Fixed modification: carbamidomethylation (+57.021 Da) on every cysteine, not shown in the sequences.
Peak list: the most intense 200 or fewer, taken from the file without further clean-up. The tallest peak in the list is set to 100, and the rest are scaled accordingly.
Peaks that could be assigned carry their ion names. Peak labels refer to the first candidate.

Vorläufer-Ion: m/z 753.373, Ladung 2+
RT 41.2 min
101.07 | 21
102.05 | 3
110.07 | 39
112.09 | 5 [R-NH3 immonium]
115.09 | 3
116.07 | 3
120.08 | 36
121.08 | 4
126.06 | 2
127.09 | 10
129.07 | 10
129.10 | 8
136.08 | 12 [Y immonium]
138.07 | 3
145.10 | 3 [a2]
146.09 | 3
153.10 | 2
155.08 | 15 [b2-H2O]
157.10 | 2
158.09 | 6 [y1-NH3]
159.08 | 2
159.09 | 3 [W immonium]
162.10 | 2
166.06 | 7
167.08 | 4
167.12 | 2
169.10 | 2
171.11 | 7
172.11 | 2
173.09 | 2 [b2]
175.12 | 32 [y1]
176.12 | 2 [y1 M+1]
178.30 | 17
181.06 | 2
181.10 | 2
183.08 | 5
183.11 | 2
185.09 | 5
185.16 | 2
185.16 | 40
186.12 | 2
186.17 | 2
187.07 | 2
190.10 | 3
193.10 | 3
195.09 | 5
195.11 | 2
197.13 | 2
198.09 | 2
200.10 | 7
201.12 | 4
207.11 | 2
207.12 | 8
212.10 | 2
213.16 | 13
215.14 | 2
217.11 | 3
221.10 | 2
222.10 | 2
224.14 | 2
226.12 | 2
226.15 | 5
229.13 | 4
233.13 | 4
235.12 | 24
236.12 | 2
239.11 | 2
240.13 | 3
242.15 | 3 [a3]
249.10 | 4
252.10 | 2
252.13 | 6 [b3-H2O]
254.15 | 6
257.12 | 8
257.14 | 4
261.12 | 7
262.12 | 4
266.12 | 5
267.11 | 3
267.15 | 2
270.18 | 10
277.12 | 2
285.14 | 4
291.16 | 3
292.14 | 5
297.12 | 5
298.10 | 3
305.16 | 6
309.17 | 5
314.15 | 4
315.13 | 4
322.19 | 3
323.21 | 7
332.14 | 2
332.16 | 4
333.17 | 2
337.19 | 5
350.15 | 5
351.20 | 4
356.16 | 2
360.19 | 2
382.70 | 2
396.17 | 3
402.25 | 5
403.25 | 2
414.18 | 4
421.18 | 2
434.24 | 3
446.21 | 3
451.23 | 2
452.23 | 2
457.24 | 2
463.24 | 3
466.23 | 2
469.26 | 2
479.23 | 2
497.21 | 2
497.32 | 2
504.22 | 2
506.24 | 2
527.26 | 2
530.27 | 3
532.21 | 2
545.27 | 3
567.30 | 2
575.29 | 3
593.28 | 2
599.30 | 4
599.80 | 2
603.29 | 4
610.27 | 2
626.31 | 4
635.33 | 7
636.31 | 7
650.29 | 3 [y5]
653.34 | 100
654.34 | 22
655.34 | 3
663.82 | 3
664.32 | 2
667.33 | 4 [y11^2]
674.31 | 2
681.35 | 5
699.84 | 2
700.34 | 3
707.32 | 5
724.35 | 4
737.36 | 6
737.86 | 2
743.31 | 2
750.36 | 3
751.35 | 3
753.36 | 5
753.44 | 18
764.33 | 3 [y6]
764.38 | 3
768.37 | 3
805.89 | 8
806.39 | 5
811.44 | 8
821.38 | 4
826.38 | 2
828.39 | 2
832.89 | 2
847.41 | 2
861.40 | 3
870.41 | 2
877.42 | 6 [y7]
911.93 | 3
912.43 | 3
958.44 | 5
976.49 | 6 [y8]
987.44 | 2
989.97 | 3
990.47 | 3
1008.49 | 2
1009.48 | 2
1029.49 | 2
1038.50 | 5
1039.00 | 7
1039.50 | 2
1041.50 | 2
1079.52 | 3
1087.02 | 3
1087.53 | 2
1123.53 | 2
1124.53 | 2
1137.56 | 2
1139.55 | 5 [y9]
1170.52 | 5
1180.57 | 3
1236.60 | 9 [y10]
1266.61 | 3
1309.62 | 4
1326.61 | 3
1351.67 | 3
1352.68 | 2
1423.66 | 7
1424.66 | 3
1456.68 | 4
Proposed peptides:
* TAPPYVINWSSDR (confidence 90%)
Theoretical neutral mass: 1504.7310 Da
Matched intensity: 12%
Backbone bonds with an ion: 8 of 12
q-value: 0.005
Observed mass: 1504.731 Da
Order not fixed by the main ion series: T1-A2, W9-D12

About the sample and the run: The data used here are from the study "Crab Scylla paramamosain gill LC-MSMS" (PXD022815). The sample comes from Scylla paramamosain. The digesting enzyme was trypsin. Measured on Orbitrap Fusion Lumos (HCD).